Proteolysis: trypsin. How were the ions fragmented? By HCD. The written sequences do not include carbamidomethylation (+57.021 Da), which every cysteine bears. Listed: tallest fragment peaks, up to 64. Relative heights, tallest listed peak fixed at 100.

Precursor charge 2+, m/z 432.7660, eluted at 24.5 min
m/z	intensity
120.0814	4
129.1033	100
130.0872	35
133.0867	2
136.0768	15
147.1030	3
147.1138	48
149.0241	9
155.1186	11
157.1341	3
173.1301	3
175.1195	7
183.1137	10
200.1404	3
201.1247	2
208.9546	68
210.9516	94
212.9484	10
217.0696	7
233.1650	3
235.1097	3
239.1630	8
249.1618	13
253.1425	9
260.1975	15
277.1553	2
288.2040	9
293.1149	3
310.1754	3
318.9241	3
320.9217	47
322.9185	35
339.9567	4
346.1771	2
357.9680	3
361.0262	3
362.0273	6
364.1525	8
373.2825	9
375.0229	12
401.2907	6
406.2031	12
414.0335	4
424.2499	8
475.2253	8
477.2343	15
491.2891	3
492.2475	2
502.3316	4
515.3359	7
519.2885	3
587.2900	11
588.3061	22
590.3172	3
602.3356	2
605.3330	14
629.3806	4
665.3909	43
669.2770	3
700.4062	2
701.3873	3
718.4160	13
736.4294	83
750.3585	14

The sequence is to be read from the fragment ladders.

The precursor sits at m/z 432.7660 with charge 2+, so the neutral mass is 863.517 Da.

The y-ion series, read from the C-terminus, with a start of 19.018 (water plus a proton):
y1 147.1138: +128.0960 = K
y2 260.1975: +113.0837 = L/I
y3 373.2825: +113.0850 = L/I
y4 502.3316: +129.0491 = E
y5 665.3909: +163.0593 = Y
y6 736.4294: +71.0385 = A
MH+ exceeds the last y ion by 128.10, corresponding to K

b series from the N-terminal end, starting value H+ (1.007):
b2 200.1404: +199.1331 = a mass that would fit A + K
b4 492.2475: +292.1071 = a mass that would fit E + Y
b5 605.3330: +113.0855 = L/I
b6 718.4160: +113.0830 = L/I
Interval from the last b ion to the full peptide (MH+ less H2O): 128.10 = K

Assigned peptide KAYELIK, theoretical mass 863.512 Da. Telling L from I takes more than these masses.

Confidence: 99%
What each peak is: y1-H2O at 129.10 | y1-NH3 at 130.09 | imm Y at 136.08 | y1 at 147.11 | b2-NH3 at 183.11 | b2 at 200.14 | y2 at 260.20 | b3-NH3 at 346.18 | internal AYE at 364.15 | y3 at 373.28 | precursor-NH3^2 at 424.25 | b4-NH3 at 475.23 | internal AYEL at 477.23 | b4 at 492.25 | y4 at 502.33 | b5-NH3 at 588.31 | b5 at 605.33 | y5 at 665.39 | b6-H2O at 700.41 | b6-NH3 at 701.39 | b6 at 718.42 | y6 at 736.43